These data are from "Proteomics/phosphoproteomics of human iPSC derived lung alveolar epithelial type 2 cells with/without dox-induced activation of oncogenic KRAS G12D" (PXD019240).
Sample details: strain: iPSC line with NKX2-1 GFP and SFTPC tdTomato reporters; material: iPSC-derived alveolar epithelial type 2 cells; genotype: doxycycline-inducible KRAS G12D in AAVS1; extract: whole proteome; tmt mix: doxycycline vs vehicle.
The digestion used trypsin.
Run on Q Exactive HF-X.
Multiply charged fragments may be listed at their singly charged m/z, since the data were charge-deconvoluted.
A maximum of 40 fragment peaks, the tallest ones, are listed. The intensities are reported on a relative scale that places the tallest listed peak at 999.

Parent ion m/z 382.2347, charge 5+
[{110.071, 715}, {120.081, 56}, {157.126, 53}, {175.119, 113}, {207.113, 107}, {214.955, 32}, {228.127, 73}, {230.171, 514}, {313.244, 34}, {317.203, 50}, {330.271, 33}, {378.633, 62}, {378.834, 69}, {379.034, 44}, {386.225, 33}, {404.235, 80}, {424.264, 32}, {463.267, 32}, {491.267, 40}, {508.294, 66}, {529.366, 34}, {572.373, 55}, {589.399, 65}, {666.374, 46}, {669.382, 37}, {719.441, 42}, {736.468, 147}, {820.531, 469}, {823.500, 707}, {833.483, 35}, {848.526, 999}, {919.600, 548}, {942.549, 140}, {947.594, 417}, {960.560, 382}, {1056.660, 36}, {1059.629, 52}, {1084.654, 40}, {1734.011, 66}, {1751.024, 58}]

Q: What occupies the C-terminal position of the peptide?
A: Arginine, R.

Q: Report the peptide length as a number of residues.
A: It contains 11 residues.

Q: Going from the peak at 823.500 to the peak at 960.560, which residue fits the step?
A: For a gap of 137.060, the match is histidine (H), with residue mass 137.059.

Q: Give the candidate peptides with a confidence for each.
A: (tmt)-SSSK(tmt)VHSFGK(tmt)R
Confidence: firm, 99%

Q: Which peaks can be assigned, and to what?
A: 175.119 is y1; 589.399 is y3; 736.468 is y4; 823.500 is y5; 960.560 is y6; 1059.629 is y7; 317.203 is b1; 404.235 is b2; 491.267 is b3; 848.526 is b4; 947.594 is b5; 1084.654 is b6; 572.373 is y3-NH3; 719.441 is y4-NH3; 942.549 is y6-H2O; 386.225 is b2-H2O; 463.267 is a3; 820.531 is a4; 919.600 is a5; 1056.660 is a6; 378.633 is parent-H2O^5; 378.834 is parent-NH3^5; 110.071 is imm(H); 120.081 is imm(F); 230.171 is tag ion; 379.034 is parent-NH3^5 isotope

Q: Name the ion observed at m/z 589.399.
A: The peak at m/z 589.399 comes from y3, that is, the last 3 residues (GKR), charge 1+.

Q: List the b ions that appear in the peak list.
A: b1, b2, b3, b4, b5 and b6.

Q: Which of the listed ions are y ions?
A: y1, y3, y4, y5, y6 and y7.

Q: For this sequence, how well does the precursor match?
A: That is an error of +0.7 ppm, since the calculated m/z is 382.2344.